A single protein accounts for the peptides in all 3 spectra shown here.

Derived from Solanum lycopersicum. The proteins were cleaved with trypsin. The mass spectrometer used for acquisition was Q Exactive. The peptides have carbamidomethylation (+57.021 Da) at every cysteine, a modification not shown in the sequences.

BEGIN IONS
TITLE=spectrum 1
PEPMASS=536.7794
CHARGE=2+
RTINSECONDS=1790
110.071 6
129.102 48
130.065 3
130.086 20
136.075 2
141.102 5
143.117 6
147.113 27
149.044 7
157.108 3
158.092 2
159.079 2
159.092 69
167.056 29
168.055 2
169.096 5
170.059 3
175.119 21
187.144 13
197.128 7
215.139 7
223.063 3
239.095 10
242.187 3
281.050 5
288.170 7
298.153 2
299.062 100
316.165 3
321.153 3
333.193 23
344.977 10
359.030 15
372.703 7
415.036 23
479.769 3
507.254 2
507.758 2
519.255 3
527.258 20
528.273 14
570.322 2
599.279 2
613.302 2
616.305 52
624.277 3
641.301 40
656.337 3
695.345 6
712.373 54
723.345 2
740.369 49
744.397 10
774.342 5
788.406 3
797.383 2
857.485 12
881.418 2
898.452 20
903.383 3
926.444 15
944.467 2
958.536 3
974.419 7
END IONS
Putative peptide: RPTGDNVWK
Confidence: 99%
Peak annotations:
129.102,y1-H2O
130.086,y1-NH3
147.113,y1
159.092,imm. W
316.165,y2-NH3
321.153,b6++
333.193,y2
527.258,b5
613.302,a6
624.277,b6-NH3
641.301,b6
712.373,a7
723.345,b7-NH3
740.369,b7
898.452,a8
926.444,b8
Probable second peptide in the scan: ITIKPQTDR (2+), giving y1 175.119, b2 215.139, y4 519.255, y5 616.305, y6 744.397, y7 857.485, y8 958.536

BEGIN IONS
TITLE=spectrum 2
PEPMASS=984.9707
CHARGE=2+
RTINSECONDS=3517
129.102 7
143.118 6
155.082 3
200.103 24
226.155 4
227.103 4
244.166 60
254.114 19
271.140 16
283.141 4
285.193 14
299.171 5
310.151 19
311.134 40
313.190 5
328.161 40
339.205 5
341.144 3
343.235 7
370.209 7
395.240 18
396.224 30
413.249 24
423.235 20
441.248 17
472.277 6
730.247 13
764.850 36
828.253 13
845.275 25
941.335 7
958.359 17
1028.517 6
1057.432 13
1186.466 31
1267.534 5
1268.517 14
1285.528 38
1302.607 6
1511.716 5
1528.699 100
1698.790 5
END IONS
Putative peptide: QAAGIPENCNDDIVEVPK
Confidence: 99%
Peak annotations:
129.102,y1-H2O
200.103,b2
226.155,y2-H2O
227.103,internal-PE
244.166,y2
254.114,b3-NH3
271.140,b3
310.151,b4-H2O
311.134,b4-NH3
313.190,internal-AAGI
328.161,b4
339.205,internal-AGIP
341.144,internal-PEN
343.235,y3
413.249,a5
423.235,b5-H2O
441.248,b5
472.277,y4
730.247,internal-PENCND
764.850,y13++
1028.517,y9
1285.528,b12
1302.607,y11
1528.699,y13
1698.790,y15

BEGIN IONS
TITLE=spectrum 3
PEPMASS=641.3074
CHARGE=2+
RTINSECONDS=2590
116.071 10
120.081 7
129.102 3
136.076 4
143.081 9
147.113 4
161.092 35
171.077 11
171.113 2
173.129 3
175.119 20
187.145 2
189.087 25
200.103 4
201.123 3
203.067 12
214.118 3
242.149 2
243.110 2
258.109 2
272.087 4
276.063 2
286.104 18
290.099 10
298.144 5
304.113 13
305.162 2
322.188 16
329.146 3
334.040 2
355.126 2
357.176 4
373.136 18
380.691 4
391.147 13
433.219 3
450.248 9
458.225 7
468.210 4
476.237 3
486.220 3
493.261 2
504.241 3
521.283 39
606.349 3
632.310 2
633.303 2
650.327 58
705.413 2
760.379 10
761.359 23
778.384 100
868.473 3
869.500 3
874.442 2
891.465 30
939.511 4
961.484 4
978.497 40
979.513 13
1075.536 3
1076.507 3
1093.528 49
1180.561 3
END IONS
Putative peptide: TSDSLQEAQFR
Confidence: 99%
Peak annotations:
120.081,imm. F
161.092,a2
171.077,b2-H2O
173.129,internal-SL-CO
175.119,y1
189.087,b2
200.103,internal-AQ
201.123,internal-SL
203.067,internal-SD
242.149,internal-LQ
258.109,internal-QE
272.087,internal-SDS-H2O
286.104,b3-H2O
290.099,internal-SDS
304.113,b3
305.162,y2-NH3
322.188,y2
329.146,internal-QEA
373.136,b4-H2O
380.691,y6-H2O++
391.147,b4
433.219,y3-NH3
450.248,y3
458.225,internal-SLQE
486.220,b5-H2O
521.283,y4
633.303,y5-NH3
650.327,y5
760.379,y6-H2O
761.359,y6-NH3
778.384,y6
874.442,y7-NH3
891.465,y7
978.497,y8
1076.507,y9-NH3
1093.528,y9
1180.561,y10

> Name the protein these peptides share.
Polyol transporter 5-like (PMT4, K4B3F9).

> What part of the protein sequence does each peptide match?
TSDSLQEAQFR (229-239), QAAGIPENCNDDIVEVPK (245-262), RPTGDNVWK (263-271).

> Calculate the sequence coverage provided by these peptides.
Out of 541 residues, 38; that is 7%.